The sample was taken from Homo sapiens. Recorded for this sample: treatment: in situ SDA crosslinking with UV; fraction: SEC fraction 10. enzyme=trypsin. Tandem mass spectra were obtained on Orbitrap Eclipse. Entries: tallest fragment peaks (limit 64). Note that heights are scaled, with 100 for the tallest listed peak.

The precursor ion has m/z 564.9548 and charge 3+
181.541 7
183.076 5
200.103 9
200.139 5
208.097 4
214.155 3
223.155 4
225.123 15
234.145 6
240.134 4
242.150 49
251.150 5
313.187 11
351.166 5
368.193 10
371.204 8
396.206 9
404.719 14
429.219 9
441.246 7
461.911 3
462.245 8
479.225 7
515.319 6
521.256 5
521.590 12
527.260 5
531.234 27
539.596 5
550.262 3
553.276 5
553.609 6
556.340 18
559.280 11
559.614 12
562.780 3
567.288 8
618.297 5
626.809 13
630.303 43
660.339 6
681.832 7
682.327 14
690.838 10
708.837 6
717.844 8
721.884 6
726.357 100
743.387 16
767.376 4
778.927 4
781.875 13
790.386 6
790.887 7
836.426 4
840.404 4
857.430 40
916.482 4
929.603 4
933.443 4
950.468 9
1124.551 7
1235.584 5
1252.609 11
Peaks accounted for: 234.145 is y2; 371.204 is y3; 531.234 is y4; 630.303 is y5; 743.387 is y6; 857.430 is y7; 429.219 is y7^2+; 1124.551 is y10; 562.780 is y10^2+; 1252.609 is y11; 626.809 is y11^2+; 690.838 is y12^2+; 726.357 is y13^2+; 790.386 is y14^2+; 527.260 is y14^3+; 242.150 is b2; 313.187 is b3; 441.246 is b4; 836.426 is b8; 950.468 is b9; 840.404 is y7-NH3; 1235.584 is y11-NH3; 618.297 is y11-NH3^2+; 681.832 is y12-H2O^2+; 682.327 is y12-NH3^2+; 717.844 is y13-NH3^2+; 781.875 is y14-NH3^2+; 225.123 is b2-NH3; 933.443 is b9-NH3; 214.155 is a2; 559.280 is prec-NH3^3+; 200.103 is int. QA; 559.614 is prec-NH3^3+ isotope; 790.887 is y14^2+ isotope
Suggested sequence: LQAQQD(-h2o)AVNIVC(cam)HSK
Confidence in the match: 0.85
Calculated monoisotopic mass: 1691.8413 Da | Precursor error: +0.7 ppm | Explained intensity: 72% | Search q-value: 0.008 | Species: Homo sapiens | Measured neutral mass: 1691.843 Da | Stretches of unproven order: D6-V8, S14-K15